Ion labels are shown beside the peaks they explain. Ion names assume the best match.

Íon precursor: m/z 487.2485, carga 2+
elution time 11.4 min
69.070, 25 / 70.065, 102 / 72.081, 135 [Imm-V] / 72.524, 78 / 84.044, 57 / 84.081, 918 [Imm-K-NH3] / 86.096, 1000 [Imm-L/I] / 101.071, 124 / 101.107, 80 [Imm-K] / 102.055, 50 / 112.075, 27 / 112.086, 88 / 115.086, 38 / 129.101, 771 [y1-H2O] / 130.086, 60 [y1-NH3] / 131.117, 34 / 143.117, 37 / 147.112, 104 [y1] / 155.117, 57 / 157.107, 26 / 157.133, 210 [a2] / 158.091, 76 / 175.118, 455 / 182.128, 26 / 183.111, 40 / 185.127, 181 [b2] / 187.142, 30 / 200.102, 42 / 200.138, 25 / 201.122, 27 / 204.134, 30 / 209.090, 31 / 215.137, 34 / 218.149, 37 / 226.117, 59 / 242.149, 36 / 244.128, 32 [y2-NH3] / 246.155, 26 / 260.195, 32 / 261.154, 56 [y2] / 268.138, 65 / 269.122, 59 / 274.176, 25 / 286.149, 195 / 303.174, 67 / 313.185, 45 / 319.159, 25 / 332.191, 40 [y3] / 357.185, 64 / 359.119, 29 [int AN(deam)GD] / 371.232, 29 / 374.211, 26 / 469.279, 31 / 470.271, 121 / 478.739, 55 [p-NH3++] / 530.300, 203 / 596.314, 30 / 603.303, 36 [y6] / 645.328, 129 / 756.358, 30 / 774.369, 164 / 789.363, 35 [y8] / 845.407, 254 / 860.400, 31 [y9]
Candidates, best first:
1. IAAN(deam)GDVANK	0.80
Precursor neutral mass: 972.482 Da

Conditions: Origin (species): Nitrospira moscoviensis. Sample details: run type: fraction series; strain: M-1; genome: NZ_CP011801.1; material: cells; medium: NOB mineral salts medium with nitrite; setting: membrane bioreactor, steady state; extract: soluble protein fraction, high pH reversed-phase fractionated; fraction: high pH fraction 1. The protease used was trypsin. Mass spectrometer: Q Exactive.